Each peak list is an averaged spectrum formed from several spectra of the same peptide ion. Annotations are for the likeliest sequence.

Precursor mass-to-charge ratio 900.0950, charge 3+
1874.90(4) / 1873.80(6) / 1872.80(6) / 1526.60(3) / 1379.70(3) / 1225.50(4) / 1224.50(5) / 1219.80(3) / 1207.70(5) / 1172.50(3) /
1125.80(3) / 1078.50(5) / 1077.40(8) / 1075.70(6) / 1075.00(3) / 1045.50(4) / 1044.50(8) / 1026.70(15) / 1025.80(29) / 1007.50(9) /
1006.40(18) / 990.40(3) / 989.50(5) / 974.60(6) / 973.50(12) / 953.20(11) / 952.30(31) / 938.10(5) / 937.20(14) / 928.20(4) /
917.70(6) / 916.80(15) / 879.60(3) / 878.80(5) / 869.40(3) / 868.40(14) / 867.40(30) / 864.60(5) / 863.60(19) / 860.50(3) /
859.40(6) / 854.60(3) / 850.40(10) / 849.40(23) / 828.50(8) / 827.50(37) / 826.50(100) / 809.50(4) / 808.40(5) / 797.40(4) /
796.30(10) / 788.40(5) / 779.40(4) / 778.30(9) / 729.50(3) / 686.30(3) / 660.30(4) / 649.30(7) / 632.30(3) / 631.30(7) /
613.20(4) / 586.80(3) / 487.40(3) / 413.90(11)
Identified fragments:
729.50,y6
826.50,y7
413.90,y7++
973.50,y8
487.40,y8++
1044.50,y9
1172.50,y10
586.80,y10++
660.30,y11++
916.80,y16++
952.30,y17++
1025.80,y18++
1075.00,y19++
1125.80,y20++
649.30,b6
796.30,b7
867.40,b8
1379.70,b13
1526.60,b14
863.60,b16++
1872.80,b17
937.20,b17++
1219.80,b22++
631.30,b6-H2O
778.30,b7-H2O
849.40,b8-H2O
779.40,b7-H2O M+1
797.40,b7 M+1
827.50,y7 M+1
850.40,b8-H2O M+1
868.40,b8 M+1
974.60,y8 M+1
1045.50,y9 M+1
1873.80,b17 M+1
Possible identities:
  EGVYTVFAPTNEAFQAM(ox)PPEELNK	99%
Formula: C121H180N28O40S
Calculated monoisotopic mass: 2697.2632 Da
Cleavages seen: 12 of 23
Order taken from the database: E1-Y4, P9-A13, P19-L22, N23-K24

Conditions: Sampled organism(s): Rattus norvegicus. Acquired with CID fragmentation. Low-resolution MS/MS; allow 0.5 m/z on fragment masses.